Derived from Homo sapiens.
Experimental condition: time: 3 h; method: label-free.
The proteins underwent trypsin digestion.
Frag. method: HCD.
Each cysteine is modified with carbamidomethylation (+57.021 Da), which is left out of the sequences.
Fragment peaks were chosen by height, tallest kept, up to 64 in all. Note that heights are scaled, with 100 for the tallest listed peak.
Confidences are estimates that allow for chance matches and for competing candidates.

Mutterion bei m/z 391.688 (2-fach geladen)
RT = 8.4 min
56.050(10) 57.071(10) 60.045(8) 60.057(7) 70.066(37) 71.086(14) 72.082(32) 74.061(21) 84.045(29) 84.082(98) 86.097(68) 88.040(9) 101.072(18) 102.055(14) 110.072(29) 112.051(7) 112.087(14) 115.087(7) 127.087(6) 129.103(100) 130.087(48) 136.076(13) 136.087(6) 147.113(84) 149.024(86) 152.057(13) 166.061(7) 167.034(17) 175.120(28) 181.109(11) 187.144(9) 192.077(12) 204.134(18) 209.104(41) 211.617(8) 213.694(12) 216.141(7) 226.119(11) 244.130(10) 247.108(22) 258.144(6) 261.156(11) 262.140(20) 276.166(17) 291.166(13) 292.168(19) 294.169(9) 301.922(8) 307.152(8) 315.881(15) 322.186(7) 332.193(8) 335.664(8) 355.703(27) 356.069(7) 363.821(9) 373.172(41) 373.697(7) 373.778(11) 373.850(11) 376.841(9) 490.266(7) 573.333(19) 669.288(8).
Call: ITCSSSK
Match confidence: 25%
Lower-ranked matches: LTCSSSK (prob. 25%)
These differ only by I and L, which have the same mass.
Assigned peaks (top candidate):
56.050(10)[none] 57.071(10)[none] 60.045(8)[Imm-S] 60.057(7)[none] 70.066(37)[none] 71.086(14)[none] 72.082(32)[none] 74.061(21)[Imm-T] 84.045(29)[none] 84.082(98)[Imm-K-NH3] 86.097(68)[Imm-L/I] 88.040(9)[none] 101.072(18)[none] 102.055(14)[none] 110.072(29)[none] 112.051(7)[none] 112.087(14)[none] 115.087(7)[none] 127.087(6)[none] 129.103(100)[y1-H2O] 130.087(48)[y1-NH3] 136.076(13)[none] 136.087(6)[none] 147.113(84)[y1] 149.024(86)[none] 152.057(13)[none] 166.061(7)[none] 167.034(17)[none] 175.120(28)[none] 181.109(11)[none] 187.144(9)[a2] 192.077(12)[none] 204.134(18)[none] 209.104(41)[none] 211.617(8)[none] 213.694(12)[none] 216.141(7)[none] 226.119(11)[none] 244.130(10)[none] 247.108(22)[none] 258.144(6)[none] 261.156(11)[none] 262.140(20)[none] 276.166(17)[none] 291.166(13)[none] 292.168(19)[none] 294.169(9)[none] 301.922(8)[none] 307.152(8)[none] 315.881(15)[none] 322.186(7)[none] 332.193(8)[none] 335.664(8)[none] 355.703(27)[none] 356.069(7)[none] 363.821(9)[none] 373.172(41)[none] 373.697(7)[none] 373.778(11)[none] 373.850(11)[none] 376.841(9)[none] 490.266(7)[none] 573.333(19)[none] 669.288(8)[y6].